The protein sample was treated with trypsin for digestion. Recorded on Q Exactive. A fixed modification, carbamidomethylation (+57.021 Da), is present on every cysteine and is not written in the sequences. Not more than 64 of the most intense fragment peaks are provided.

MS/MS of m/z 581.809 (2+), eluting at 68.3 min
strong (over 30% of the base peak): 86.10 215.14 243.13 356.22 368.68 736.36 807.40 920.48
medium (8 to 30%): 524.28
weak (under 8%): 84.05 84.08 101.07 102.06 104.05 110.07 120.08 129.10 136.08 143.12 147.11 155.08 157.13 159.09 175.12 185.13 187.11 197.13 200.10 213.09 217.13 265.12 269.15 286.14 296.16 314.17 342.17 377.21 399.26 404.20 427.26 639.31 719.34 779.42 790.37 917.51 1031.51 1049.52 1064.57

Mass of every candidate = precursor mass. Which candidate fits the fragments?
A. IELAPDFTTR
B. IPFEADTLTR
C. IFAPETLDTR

A, which is IELAPDFTTR.

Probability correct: 0.99
Explained peaks: y6+ (736.36) | b2+ (243.13) | imm L/I (86.10) | y8+ (920.48) | a2+ (215.14) | y7+ (807.40) | y6++ (368.68) | b3+ (356.22) | y4+ (524.28) | imm F (120.08) | int(LA) (185.13) | y5+ (639.31) | y9+ (1049.52) | int(ELA) (314.17) | int(LA-CO) (157.13) | y1+ (175.12) | imm E (102.06) | b4+ (427.26) | y7++ (404.20) | int(PD) (213.09) | a4+ (399.26) | imm E-H2O (84.05) | y6-NH3+ (719.34) | y3+ (377.21) | y9-H2O+ (1031.51) | y7-NH3+ (790.37) | int(ELA-H2O) (296.16)